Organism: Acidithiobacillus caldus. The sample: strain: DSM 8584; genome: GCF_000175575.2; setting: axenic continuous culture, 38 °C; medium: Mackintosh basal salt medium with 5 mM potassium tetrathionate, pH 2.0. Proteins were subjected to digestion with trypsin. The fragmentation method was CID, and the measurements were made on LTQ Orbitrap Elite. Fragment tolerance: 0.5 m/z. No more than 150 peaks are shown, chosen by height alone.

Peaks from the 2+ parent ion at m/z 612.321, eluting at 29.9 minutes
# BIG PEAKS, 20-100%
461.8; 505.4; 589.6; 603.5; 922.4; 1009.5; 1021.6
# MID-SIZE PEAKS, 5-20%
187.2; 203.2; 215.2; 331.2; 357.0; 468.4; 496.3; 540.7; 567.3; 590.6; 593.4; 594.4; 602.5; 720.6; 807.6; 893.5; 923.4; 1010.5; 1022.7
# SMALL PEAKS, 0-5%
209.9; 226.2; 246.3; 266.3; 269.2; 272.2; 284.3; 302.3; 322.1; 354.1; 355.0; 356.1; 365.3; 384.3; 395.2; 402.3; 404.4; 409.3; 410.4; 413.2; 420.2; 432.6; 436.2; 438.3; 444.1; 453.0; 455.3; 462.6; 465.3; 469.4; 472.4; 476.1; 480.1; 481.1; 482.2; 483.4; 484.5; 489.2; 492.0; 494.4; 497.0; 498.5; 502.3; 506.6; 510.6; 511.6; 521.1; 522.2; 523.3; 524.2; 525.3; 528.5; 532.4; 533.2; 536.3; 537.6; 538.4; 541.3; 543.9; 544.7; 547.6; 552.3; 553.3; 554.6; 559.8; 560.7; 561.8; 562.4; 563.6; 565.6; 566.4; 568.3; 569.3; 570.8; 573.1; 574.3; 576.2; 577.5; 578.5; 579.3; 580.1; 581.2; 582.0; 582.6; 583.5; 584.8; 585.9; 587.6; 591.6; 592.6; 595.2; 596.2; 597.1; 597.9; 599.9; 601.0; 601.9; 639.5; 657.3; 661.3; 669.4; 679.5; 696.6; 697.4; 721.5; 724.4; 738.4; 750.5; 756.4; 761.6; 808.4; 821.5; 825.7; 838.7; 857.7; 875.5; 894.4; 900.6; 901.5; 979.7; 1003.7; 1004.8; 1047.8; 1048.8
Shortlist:
1. TLSPEEVHKPS (99%)
Mods: none
Calculated monoisotopic mass: 1222.6194 Da
Intensity explained: 51%
Bond coverage: 6 of 10
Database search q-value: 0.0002
From protein: BolA family transcriptional regulator (BAE27_07805, A0A1E7YMR4)
Location: 69-79
Measured neutral mass: 1222.627 Da
Stretches of unproven order: T1-L2, P4-E6, P10-S11
Annotated peaks: a2 = 187.2, y2 = 203.2, b2 = 215.2, b3 = 302.3, y3 = 331.2, y8++ = 461.8, y9-H2O++ = 496.3, y9++ = 505.4, y5 = 567.3, y5 isotope = 568.3, precursor-H2O++ = 603.5, b6 = 657.3, b7-H2O = 738.4, b7 = 756.4, b8 = 893.5, b8 isotope = 894.4, y8 = 922.4, y8 isotope = 923.4, y9 = 1009.5, y9 isotope = 1010.5, b9 = 1021.6, b9 isotope = 1022.7